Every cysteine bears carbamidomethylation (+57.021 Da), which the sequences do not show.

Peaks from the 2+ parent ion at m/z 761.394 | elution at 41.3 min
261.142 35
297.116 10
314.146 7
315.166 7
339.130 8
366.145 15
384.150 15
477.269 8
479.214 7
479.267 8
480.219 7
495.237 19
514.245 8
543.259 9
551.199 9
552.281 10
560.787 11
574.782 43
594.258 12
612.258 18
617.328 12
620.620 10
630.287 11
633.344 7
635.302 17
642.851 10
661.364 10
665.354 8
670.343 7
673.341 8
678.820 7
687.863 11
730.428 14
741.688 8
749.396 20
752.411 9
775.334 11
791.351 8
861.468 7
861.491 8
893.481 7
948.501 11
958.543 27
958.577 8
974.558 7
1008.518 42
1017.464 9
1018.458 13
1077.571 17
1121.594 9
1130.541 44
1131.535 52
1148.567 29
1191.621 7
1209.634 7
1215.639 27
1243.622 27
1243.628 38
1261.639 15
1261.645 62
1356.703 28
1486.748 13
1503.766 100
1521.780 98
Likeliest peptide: QGQSLDYDKLILE
Certainty: 0.99
Mods: none | Molecular formula: C67H108N16O24 | Bonds covered: 8 of 12 | Protein's organism: Caulobacter vibrioides | Residues the ladder does not order: Q1-Q3, D8-L10
Matched peaks: {"y2": 261.142, "b3-NH3": 297.116, "b3": 314.146, "b4-NH3": 384.150, "int(SLDY)": 479.214, "b10²⁺": 574.782, "b6-NH3": 612.258, "b12²⁺": 687.863, "y6": 730.428, "b7-NH3": 775.334, "y7": 893.481, "y8": 1008.518, "b9-H2O": 1017.464, "b9-NH3": 1018.458, "y9": 1121.594, "b10-H2O": 1130.541, "b10-NH3": 1131.535, "b10": 1148.567, "y10-NH3": 1191.621, "b11-H2O": 1243.628, "b11": 1261.639, "b12-H2O": 1356.703, "parent": 1521.780}

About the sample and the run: Biological source: Caulobacter vibrioides NA1000. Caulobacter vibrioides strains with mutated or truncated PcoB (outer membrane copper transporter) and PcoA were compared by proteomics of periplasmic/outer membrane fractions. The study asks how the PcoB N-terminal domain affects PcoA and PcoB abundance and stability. Digestion enzyme: trypsin. The mass spectrometer used for acquisition was timsTOF Pro.